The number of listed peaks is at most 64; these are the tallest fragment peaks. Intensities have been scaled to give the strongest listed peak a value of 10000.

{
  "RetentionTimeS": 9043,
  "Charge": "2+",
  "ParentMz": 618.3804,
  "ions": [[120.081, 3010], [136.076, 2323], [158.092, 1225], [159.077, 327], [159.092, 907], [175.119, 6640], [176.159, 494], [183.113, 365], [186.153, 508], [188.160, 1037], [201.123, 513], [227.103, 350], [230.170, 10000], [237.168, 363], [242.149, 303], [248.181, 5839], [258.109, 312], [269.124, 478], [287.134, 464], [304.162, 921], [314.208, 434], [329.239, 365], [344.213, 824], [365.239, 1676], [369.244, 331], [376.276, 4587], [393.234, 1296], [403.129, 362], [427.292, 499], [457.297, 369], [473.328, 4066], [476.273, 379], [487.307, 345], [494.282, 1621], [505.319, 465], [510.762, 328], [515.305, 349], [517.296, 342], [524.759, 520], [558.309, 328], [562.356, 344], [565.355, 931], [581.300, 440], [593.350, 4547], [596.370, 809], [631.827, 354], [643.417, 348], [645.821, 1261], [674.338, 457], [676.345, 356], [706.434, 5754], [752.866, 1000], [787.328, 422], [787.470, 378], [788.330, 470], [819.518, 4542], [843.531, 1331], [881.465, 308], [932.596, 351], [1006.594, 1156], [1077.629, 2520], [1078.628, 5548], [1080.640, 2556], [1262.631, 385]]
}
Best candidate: [+229.1629]-YTVILIER
P(correct): 99%
Chemical formula: C55[13C]4H99N12[15N]O15
Cleavages seen: 7 of 7
Protein match: Ribosome maturation protein SBDS (SBDS, Q9Y3A5)
Species: Homo sapiens
Specificity: one end was not made by the enzyme
Order not fixed by the main ion series: none
Ions assigned:
* 230.170 = tag ion
* 175.119 = y1
* 706.434 = b4
* 593.350 = b3
* 819.518 = b5
* 136.076 = immonium Y
* 365.239 = a1
* 494.282 = b2
* 843.531 = y7
* 393.234 = b1
* 158.092 = y1-NH3
* 565.355 = a3
* 304.162 = y2
* 427.292 = internal TVIL
* 287.134 = y2-NH3
* 314.208 = internal TVI
* 476.273 = b2-H2O
* 932.596 = b6
* 643.417 = y5

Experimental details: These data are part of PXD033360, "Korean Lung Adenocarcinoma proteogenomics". Origin (species): Homo sapiens. Sample details: material: lung tissue; clinical group: never-smoker lung adenocarcinoma without EGFR or ALK alteration; extract: tryptic peptides, high-pH reversed-phase fraction, global proteome; fraction: 9. Digestion protease: trypsin. The fragmentation method was HCD, and the measurements were made on Q Exactive.